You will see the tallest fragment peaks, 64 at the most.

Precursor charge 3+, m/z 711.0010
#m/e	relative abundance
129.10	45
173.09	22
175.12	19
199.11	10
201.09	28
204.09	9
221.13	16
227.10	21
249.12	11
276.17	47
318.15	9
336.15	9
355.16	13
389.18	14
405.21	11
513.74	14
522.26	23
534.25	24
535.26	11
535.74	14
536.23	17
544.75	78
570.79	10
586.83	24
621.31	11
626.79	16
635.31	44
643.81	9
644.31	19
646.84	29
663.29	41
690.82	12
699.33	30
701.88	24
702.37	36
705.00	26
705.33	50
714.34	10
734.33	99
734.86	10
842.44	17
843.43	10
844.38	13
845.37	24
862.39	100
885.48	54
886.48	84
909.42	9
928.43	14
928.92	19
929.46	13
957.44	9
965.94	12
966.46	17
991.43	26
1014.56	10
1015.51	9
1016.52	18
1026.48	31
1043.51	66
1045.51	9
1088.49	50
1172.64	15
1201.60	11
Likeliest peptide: AEIDREKSNPEQAEEETR
P(correct): 0.99
Theoretical neutral mass: 2129.9825 Da | Precursor error: -0.6 ppm | Explained intensity: 69% | Cleavages seen: 14 of 17 | Protein match: TPR repeat-containing protein (Amuc_0466, B2UNJ2) | Location: 275-292 | Measured neutral mass: 2129.981 Da
Identified fragments:
| m/z | ion |
|---|---|
| 173.09 | a2 |
| 175.12 | y1 |
| 199.11 | internal-PE-CO |
| 201.09 | b2 |
| 227.10 | internal-PE |
| 276.17 | y2 |
| 355.16 | internal-PEQ |
| 405.21 | y3 |
| 513.74 | b9-NH3++ |
| 522.26 | b9++ |
| 534.25 | y4 |
| 535.74 | y9-H2O++ |
| 536.23 | y9-NH3++ |
| 544.75 | y9++ |
| 570.79 | b10++ |
| 626.79 | b11-NH3++ |
| 635.31 | b11++ |
| 644.31 | y16+++ |
| 663.29 | y5 |
| 690.82 | b12-NH3++ |
| 699.33 | b12++ |
| 705.00 | prec-H2O+++ |
| 705.33 | prec-NH3+++ |
| 714.34 | b6 |
| 734.33 | y6 |
| 734.86 | b13++ |
| 842.44 | b7 |
| 844.38 | y7-H2O |
| 845.37 | y7-NH3 |
| 862.39 | y7 |
| 909.42 | y15++ |
| 928.43 | b16++ |
| 928.92 | b16++ isotope |
| 929.46 | b8 |
| 957.44 | y16-NH3++ |
| 991.43 | y8 |
| 1015.51 | a9 |
| 1026.48 | b9-NH3 |
| 1043.51 | b9 |
| 1088.49 | y9 |

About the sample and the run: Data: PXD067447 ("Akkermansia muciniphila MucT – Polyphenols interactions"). The sample originates from Akkermansia muciniphila ATCC BAA-835. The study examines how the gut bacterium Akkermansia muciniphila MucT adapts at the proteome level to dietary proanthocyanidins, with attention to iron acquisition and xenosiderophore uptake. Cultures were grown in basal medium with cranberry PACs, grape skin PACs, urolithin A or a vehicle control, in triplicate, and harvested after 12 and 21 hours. Sample conditions: strain: MucT (ATCC BAA-835); material: cells; medium: basal medium; treatment: vehicle control; time: 12 h. Protease for the digest: trypsin. Instrument = Orbitrap Exploris 480; fragmentation = HCD.